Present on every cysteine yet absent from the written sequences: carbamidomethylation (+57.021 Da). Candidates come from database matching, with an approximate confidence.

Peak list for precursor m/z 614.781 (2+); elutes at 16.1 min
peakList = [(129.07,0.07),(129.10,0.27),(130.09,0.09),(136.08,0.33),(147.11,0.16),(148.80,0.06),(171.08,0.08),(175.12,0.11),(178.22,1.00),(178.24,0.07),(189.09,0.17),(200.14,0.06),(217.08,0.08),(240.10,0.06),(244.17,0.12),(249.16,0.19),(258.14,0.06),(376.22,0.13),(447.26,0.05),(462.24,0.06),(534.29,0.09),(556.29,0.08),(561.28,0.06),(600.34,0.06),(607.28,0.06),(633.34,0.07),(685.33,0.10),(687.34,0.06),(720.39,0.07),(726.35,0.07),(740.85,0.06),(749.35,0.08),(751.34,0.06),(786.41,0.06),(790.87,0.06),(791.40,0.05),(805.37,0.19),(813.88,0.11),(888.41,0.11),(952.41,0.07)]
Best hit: LYM[Oxidation]GDDAATQK - near certain
Modifications: oxidation on M3; Calculated monoisotopic mass: 1227.5442 Da; Explained intensity: 34%; Bonds covered: 5 of 10; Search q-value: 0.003; Observed mass: 1227.547 Da; Peptide ends: one end was not made by the enzyme; Residues whose order the peaks leave open: L1-Y2, G4-A7, T9-Q10
Ion assignments:
129.10: y1-H2O
130.09: y1-NH3
136.08: imm Y
147.11: y1
249.16: a2
258.14: y2-NH3
376.22: y3
447.26: y4
805.37: y8
888.41: y9-CH4SO
952.41: y9

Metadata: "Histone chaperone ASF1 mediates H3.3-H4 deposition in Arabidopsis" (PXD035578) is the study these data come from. Source organism: Arabidopsis thaliana. Experimental condition: strain: Col-0; method: IP-MS, 140 min gradient, Orbitrap. Proteolytic enzyme: trypsin. The technique used to fragment the peptides was HCD.